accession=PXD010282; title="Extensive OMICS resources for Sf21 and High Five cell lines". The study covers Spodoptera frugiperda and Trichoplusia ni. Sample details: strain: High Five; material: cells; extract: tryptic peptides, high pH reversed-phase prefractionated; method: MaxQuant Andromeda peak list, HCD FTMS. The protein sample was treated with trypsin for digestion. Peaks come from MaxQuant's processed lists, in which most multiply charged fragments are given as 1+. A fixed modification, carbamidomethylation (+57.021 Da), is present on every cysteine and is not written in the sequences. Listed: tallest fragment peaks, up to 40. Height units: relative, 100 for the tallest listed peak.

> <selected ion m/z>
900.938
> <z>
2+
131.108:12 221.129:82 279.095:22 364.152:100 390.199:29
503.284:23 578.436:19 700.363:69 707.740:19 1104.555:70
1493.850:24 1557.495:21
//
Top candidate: TFDYGILDMIELGADK
Assignment confidence: probable
Modifications: none
Chemical formula: C81H125N17O27S
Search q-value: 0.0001
Taxon: Trichoplusia ni
Neutral mass: 1799.861 Da
Stretches of unproven order: T1-D3, Y4-I6, L7-E11, G13-K16
Explained peaks: a2+ (221.129), b3+ (364.152), y4+ (390.199), y5+ (503.284), y10+ (1104.555)